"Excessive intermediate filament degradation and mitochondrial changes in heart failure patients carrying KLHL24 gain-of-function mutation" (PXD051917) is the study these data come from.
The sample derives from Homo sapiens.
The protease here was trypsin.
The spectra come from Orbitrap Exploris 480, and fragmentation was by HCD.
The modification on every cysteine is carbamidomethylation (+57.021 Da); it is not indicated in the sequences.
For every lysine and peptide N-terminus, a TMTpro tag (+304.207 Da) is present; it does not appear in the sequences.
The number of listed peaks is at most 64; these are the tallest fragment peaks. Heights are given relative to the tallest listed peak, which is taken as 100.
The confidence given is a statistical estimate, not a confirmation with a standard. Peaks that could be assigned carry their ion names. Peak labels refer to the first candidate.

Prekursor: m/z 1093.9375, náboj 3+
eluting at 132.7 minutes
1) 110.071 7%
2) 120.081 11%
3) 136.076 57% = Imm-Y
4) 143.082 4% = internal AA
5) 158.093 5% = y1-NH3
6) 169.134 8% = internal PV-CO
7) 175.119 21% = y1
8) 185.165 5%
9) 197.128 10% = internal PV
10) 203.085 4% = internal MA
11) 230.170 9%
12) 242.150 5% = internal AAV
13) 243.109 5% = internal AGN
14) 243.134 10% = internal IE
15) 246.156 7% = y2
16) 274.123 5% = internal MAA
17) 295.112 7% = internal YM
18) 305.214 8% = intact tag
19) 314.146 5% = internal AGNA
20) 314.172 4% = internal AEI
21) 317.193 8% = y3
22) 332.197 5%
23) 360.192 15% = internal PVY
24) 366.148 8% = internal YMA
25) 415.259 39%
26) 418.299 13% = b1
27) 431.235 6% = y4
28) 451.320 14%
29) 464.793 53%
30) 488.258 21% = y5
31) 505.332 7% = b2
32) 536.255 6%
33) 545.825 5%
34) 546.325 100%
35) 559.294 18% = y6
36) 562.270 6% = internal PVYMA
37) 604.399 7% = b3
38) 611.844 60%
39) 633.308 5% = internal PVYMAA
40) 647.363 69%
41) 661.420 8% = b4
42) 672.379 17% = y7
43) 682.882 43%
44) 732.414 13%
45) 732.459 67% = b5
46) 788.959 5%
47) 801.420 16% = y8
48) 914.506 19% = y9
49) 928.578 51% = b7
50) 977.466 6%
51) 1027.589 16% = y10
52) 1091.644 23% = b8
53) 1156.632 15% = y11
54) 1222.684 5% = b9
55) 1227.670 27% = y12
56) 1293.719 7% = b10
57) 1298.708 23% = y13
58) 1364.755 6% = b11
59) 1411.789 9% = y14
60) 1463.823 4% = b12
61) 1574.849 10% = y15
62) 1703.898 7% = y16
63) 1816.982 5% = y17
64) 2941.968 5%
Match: ISVGAPVYMAAVIEYLAAEILELAGNAAR
ID confidence: 99%
Modified residues: only the fixed ones
Formula: C143[13C]7H244N34[15N]2O43S
Monoisotopic mass: 3278.7909 Da
Error: -0.1 ppm
Intensity explained: 57%
Cleavages seen: 27 of 28
Protein: Core histone macro-H2A.2 (MACROH2A2, Q9P0M6)
Species: Homo sapiens
Precursor neutral mass: 3278.791 Da
Order not fixed by the main ion series: P6-V7